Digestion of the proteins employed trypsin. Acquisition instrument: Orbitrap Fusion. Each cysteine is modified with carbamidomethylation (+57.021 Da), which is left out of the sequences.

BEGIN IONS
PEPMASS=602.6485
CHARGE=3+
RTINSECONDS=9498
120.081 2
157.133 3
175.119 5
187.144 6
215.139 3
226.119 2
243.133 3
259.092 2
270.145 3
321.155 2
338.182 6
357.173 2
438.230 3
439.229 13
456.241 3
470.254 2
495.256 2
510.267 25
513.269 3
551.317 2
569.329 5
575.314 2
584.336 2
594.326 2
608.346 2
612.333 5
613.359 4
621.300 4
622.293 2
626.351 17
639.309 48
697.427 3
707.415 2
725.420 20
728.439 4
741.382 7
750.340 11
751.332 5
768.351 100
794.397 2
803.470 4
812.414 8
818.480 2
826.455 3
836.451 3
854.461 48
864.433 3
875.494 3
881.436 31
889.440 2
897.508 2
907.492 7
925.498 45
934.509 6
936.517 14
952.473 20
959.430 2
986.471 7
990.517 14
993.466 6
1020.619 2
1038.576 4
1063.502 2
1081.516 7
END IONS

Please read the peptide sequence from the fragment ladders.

The precursor, m/z 602.6485 with charge state 3+, has neutral mass 1804.924 Da.

y series read C-terminus first; origin at water plus a proton (19.018):
y1 175.119: +156.101 = R
y2 338.182: +163.063 = Y
y3 439.229: +101.047 = T
y4 510.267: +71.038 = A
y5 639.309: +129.042 = E
y6 768.351: +129.042 = E
y7 881.436: +113.085 = L/I
y8 952.473: +71.037 = A
y9 1081.516: +129.043 = E
What is left from the last y ion to MH+: 724.41 = a gap, left open

b ladder (N-terminus first), start = proton (1.007):
b? 569.329: +568.322 = a gap, left open
b? 626.351: +57.022 = G
b? 725.420: +99.069 = V
b? 854.461: +129.041 = E
b? 925.498: +71.037 = A
b? 1038.576: +113.078 = L/I

Sequence with mass gaps: <gap 568.322>GVEALEEATYR. I and L are not distinguished.

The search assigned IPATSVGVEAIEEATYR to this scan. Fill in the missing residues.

568.322 Da is IPATSV, whose residues add up to 568.322.
Calculated mass 1804.921 Da; observed 1804.924 Da.

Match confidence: confident, 99%
Assigned peaks: 175.119 [y1], 215.139 [internal IE-28], 243.133 [internal IE], 259.092 [internal EE], 270.145 [internal PAT], 321.155 [y2-17], 338.182 [y2], 439.229 [y3], 456.241 [internal PATSV], 510.267 [y4], 513.269 [internal PATSVG], 551.317 [b6-18], 569.329 [b6], 621.300 [y5-18], 626.351 [b7], 639.309 [y5], 697.427 [a8], 707.415 [b8-18], 725.420 [b8], 750.340 [y6-18], 751.332 [y6-17], 768.351 [y6], 836.451 [b9-18], 854.461 [b9], 881.436 [y7], 897.508 [a10], 907.492 [b10-18], 925.498 [b10], 952.473 [y8], 1038.576 [b11], 1063.502 [y9-18], 1081.516 [y9]